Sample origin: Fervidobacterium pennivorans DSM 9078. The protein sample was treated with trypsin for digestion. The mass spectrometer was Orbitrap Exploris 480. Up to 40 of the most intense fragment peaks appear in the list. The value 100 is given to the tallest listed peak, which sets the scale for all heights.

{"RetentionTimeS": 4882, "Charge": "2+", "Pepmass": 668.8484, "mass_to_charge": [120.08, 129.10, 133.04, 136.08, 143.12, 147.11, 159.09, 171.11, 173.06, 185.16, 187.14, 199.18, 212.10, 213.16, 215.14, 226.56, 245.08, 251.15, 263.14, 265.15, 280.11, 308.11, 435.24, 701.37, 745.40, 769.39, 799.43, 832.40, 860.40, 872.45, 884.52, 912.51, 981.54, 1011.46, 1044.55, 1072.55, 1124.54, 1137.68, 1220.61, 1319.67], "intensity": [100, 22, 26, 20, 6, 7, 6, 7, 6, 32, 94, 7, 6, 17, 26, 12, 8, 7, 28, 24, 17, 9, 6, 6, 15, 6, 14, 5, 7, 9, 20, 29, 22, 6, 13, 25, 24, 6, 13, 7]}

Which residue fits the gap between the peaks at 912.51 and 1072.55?
A residue mass of 160.03, that of cysteine (C) with carbamidomethylation, matches the observed gap of 160.04.

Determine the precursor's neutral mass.
1335.682 Da, where the mass equals 2 times (m/z − 1.00728).

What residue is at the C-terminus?
V (valine).

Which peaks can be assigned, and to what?
265.15	y2 +FV
1011.46	y8
1124.54	y9 +L
213.16	b2 +VL
799.43	b7
912.51	b8 +I
1072.55	b9 +C(cam)
1220.61	y10-NH3
185.16	a2
884.52	a8
1044.55	a9
120.08	immonium F
133.04	immonium C(cam)

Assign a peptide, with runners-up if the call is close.
#1 VLLDRDSIC(cam)FV, probability 0.99